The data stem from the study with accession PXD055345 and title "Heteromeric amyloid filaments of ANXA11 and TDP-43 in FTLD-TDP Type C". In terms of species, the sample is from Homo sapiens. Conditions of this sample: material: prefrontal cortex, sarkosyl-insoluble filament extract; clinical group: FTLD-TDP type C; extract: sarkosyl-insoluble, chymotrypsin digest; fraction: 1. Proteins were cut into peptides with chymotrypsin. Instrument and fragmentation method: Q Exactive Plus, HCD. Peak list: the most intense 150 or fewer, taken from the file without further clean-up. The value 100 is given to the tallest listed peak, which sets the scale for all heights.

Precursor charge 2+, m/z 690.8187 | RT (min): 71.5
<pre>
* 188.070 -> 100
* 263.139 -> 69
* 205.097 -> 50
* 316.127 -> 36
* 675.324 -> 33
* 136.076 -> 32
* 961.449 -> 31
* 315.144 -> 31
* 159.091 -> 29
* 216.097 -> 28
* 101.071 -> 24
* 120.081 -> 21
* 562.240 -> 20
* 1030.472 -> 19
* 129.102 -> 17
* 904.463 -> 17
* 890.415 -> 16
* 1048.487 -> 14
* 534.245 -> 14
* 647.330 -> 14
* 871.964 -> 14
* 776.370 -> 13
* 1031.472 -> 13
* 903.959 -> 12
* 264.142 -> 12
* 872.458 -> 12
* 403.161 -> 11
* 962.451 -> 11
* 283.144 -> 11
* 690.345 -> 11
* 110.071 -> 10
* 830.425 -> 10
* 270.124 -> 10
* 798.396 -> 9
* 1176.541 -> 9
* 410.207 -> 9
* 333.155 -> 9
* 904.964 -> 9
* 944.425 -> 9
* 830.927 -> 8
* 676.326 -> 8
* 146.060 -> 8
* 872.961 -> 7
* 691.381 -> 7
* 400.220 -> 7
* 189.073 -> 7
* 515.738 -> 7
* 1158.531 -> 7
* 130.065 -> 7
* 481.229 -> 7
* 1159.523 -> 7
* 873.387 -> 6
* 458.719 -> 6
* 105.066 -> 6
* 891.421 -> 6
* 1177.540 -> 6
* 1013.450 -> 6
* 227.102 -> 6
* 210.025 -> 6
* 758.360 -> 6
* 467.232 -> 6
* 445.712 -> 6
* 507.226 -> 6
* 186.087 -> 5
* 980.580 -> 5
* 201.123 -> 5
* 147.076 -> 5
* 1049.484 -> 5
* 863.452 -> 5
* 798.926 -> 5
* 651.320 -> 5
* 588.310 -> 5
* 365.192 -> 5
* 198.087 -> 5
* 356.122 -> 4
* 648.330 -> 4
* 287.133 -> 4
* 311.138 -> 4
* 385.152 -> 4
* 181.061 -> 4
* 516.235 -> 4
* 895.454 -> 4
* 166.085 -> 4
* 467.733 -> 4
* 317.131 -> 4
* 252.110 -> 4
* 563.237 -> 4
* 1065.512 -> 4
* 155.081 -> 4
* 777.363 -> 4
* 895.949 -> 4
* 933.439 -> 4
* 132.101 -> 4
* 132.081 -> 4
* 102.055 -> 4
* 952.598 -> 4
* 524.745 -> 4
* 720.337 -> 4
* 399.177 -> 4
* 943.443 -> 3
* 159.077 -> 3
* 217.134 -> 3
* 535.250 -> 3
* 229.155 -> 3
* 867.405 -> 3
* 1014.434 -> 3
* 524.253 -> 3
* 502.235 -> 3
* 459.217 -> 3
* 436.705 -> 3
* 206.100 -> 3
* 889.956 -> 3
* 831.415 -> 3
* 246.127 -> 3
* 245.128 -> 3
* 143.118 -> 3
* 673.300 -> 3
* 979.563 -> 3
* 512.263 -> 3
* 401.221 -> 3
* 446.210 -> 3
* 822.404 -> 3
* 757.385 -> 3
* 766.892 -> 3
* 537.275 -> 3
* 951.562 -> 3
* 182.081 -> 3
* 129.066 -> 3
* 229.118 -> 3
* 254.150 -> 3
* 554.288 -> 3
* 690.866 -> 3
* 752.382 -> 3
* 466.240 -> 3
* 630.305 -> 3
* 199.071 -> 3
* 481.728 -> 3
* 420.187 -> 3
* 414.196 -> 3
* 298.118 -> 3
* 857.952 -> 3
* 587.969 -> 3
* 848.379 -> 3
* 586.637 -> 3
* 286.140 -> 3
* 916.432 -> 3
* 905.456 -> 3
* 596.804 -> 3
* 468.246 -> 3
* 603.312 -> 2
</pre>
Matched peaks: 205.097 = y1 | 333.155 = y2 | 420.187 = y3 | 311.138 = b2 | 562.240 = b4 | 675.324 = b5 | 776.370 = b6 | 890.415 = b7 | 445.712 = b7(2+) | 961.449 = b8 | 481.229 = b8(2+) | 1048.487 = b9 | 524.745 = b9(2+) | 1176.541 = b10 | 315.144 = y2-H2O | 316.127 = y2-NH3 | 403.161 = y3-NH3 | 758.360 = b6-H2O | 873.387 = b7-NH3 | 436.705 = b7-H2O(2+) | 943.443 = b8-H2O | 944.425 = b8-NH3 | 1030.472 = b9-H2O | 515.738 = b9-H2O(2+) | 1158.531 = b10-H2O | 283.144 = a2 | 534.245 = a4 | 647.330 = a5 | 159.077 = internal AS | 186.087 = internal NA | 198.087 = internal TN-H2O | 216.097 = internal TN | 252.110 = internal NH | 287.133 = internal TNA | 365.192 = internal NHI | 399.177 = internal FNH | 400.220 = internal ITNA | 466.240 = internal NHIT | 512.263 = internal FNHI | 101.071 = immonium Q | 110.071 = immonium H | 120.081 = immonium F | 136.076 = immonium Y | 159.091 = immonium W | 206.100 = y1 isotope | 317.131 = y2-NH3 isotope | 401.221 = internal ITNA isotope | 446.210 = b7(2+) isotope | 481.728 = b8(2+) isotope | 516.235 = b9-H2O(2+) isotope | 535.250 = a4 isotope | 648.330 = a5 isotope | 676.326 = b5 isotope | 891.421 = b7 isotope | 962.451 = b8 isotope | 1031.472 = b9-H2O isotope | 1049.484 = b9 isotope | 1177.540 = b10 isotope
Peptide call: YFNHITNASQW
Posterior probability: 99%
Modifications: none
Theoretical neutral mass: 1379.6258 Da
Mass error: -2.2 ppm
Intensity explained: 52%
Bonds covered: 8 of 10
Source protein: Peptidyl-prolyl cis-trans isomerase NIMA-interacting 1 (PIN1, Q13526)
Residues: 24-34
Observed mass: 1379.623 Da
Order not fixed by the main ion series: Y1-F2, N3-H4